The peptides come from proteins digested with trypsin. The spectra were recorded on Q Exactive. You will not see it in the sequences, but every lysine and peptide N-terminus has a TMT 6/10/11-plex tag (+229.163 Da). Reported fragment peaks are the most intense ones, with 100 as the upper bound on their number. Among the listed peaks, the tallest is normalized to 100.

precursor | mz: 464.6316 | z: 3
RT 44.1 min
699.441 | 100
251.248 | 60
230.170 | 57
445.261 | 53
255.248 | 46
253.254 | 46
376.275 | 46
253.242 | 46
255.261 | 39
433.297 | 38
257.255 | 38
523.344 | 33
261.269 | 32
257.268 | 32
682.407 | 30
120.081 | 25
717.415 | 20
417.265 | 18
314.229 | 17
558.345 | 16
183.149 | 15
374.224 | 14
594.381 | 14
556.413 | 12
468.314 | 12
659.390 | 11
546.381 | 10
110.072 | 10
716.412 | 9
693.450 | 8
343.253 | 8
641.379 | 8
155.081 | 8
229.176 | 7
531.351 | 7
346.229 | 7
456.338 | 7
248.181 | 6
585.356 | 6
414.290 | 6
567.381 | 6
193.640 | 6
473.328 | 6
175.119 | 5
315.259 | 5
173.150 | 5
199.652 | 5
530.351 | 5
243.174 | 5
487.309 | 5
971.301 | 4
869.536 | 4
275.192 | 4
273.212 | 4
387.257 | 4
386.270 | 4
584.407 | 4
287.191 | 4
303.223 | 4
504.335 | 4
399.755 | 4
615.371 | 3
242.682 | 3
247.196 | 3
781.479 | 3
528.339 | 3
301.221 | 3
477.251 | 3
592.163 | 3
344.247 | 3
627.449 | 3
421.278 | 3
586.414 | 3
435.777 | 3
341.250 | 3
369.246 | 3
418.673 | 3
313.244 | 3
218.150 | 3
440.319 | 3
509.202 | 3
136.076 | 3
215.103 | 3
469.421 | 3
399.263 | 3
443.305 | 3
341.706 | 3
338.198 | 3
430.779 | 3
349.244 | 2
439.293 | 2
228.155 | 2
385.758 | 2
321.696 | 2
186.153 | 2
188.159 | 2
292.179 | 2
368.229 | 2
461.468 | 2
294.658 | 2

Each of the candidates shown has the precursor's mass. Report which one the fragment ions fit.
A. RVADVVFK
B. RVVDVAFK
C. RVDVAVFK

The answer is B, RVVDVAFK.

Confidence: very high
Peak identities:
* 699.441 = b4
* 230.170 = tag ion
* 376.275 = y1
* 523.344 = y2
* 682.407 = b4-NH3
* 120.081 = imm F
* 594.381 = y3
* 556.413 = a3
* 468.314 = b2-NH3
* 693.450 = y4
* 567.381 = b3-NH3
* 193.640 = b1++
* 243.174 = b2++
* 869.536 = b6
* 386.270 = b1
* 584.407 = b3
* 399.755 = b5++
* 781.479 = b5-NH3
* 341.706 = b4-NH3++